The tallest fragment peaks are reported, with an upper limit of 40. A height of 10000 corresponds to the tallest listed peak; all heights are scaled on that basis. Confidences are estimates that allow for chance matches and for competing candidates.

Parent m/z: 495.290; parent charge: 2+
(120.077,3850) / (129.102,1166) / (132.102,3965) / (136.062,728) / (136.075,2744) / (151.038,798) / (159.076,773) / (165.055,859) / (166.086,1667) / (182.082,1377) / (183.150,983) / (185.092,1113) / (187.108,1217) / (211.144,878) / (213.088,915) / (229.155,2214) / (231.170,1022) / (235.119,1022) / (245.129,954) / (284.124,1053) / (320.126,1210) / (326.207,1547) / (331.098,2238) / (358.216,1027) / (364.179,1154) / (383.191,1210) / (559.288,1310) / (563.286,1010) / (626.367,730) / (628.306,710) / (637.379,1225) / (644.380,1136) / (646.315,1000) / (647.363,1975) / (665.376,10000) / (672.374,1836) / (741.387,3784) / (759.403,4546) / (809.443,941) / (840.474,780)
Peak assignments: 759.40 is b7, 132.10 is y1, 741.39 is b7-H2O, 672.37 is b6, 559.29 is b5, 644.38 is a6, 185.09 is a2, 284.12 is b3, 231.17 is y2, 213.09 is b2
Candidate: DPAKFISVL - 99%
Modified residues: none
Formula: C47H76N10O13
Theoretical neutral mass: 988.5593 Da
Explained intensity: 30%
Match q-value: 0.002
Source protein: GPN-loop GTPase 2 (GPN2, Q9H9Y4)
Organism: Homo sapiens
Neutral mass: 988.565 Da

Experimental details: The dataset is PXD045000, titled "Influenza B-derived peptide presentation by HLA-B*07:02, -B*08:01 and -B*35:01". Organism: Homo sapiens. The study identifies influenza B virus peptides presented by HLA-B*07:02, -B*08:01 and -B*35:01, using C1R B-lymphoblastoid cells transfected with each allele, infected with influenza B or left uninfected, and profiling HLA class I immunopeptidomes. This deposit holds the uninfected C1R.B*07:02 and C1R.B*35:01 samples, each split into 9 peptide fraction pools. A protease was not used on the sample before the peptides were measured. Spectra were acquired on Q Exactive.